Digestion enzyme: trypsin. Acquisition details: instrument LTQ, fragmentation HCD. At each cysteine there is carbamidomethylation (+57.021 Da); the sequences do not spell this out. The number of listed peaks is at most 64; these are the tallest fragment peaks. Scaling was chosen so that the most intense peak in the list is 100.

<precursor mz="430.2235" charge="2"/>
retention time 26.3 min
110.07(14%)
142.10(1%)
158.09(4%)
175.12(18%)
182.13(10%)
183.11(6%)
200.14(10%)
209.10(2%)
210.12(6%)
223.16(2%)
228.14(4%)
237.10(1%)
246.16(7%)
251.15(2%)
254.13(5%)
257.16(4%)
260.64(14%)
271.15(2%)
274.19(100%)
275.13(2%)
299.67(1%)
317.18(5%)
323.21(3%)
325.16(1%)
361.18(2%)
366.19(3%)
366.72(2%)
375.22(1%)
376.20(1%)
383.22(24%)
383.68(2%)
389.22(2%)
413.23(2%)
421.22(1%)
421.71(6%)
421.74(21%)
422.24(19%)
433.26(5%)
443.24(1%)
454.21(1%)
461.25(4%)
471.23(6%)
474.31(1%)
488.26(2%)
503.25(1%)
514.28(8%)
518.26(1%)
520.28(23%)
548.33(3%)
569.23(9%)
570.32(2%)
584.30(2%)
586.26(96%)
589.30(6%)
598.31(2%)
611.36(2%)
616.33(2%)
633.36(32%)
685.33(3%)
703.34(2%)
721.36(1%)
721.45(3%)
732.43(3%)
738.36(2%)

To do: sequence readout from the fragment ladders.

The precursor at m/z 430.2235, charge 2+, has a neutral mass of 858.432 Da.

y series, C-terminal residue first, counted from water plus a proton (19.018):
y1 175.12: +156.10 = R
y2 274.19: +99.07 = V
y3 389.22: +115.03 = D
y4 518.26: +129.04 = E
y5 589.30: +71.04 = A
How far from the last y ion to MH+? 270.14 = possibly N + R

b series (read from the N-terminus; start 1.007, a proton):
b2 271.15: +270.14 = possibly N + R
b4 471.23: +200.08 = possibly A + E
b5 586.26: +115.03 = D
b6 685.33: +99.07 = V
Remaining mass between the last b ion and MH+ - H2O: 156.10 = R

Partial sequence: [270.14]AEDVR.

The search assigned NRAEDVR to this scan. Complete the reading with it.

The gap of 270.14 is NR, calculated 270.144.
Total: 858.431 Da calculated, 858.432 Da from the precursor.

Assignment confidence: 0.99
Assigned peaks: 158.09 is y1-NH3; 175.12 is y1; 254.13 is b2-NH3; 257.16 is y2-NH3; 271.15 is b2; 274.19 is y2; 325.16 is b3-NH3; 389.22 is y3; 421.22 is prec-H2O++; 421.71 is prec-NH3++; 443.24 is a4; 454.21 is b4-NH3; 471.23 is b4; 518.26 is y4; 569.23 is b5-NH3; 586.26 is b5; 589.30 is y5; 685.33 is b6
Likely co-fragmented peptide: QVLHHAR (2+, m/z 430.75): 228.14 is b2; 246.16 is y2; 383.22 is y3; 520.28 is y4; 633.36 is y5; 732.43 is y6